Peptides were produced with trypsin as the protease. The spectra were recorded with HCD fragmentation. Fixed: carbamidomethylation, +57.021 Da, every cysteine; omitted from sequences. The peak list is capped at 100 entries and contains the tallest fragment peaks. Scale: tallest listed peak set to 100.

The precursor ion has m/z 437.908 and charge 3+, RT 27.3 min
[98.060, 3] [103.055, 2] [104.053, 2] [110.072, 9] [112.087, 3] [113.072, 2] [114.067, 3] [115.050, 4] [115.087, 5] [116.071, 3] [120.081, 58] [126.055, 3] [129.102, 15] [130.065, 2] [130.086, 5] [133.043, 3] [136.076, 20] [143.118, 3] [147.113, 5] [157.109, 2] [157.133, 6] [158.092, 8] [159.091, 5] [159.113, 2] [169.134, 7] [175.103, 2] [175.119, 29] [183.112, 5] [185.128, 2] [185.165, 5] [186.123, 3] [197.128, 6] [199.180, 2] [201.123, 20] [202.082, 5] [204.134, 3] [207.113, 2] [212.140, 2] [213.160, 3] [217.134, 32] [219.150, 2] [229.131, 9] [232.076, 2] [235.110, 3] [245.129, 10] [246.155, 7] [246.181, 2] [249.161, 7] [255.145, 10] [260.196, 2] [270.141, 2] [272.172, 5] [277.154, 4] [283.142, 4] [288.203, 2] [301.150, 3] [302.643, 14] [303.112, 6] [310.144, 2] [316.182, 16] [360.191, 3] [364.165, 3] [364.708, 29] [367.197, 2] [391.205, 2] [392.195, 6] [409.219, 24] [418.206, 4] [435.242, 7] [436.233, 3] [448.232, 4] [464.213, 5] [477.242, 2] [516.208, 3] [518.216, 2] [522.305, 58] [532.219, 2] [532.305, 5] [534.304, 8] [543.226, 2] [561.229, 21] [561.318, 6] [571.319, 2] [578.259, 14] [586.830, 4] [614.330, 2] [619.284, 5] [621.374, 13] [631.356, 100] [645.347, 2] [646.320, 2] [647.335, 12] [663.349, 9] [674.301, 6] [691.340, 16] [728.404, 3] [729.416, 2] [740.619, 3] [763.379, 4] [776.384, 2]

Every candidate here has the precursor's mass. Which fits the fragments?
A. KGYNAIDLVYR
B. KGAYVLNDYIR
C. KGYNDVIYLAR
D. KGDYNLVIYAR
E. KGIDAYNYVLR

Select D (KGDYNLVIYAR). Number of matched b and y ions: 2 for A, 3 for B, 6 for C, 10 for D and 3 for E.

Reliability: firm, 99%
Ion assignments:
175.12 y1 +R
246.16 y2 +A
409.22 y3 +Y
522.31 y4 +I
621.37 y5 +V
186.12 b2 +KG
301.15 b3 +D
464.21 b4 +Y
578.26 b5 +N
691.34 b6 +L
157.11 y1-H2O
158.09 y1-NH3
229.13 y2-NH3
391.21 y3-H2O
392.20 y3-NH3
283.14 b3-H2O
561.23 b5-NH3
663.35 a6
112.09 imm. R-NH3
136.08 imm. Y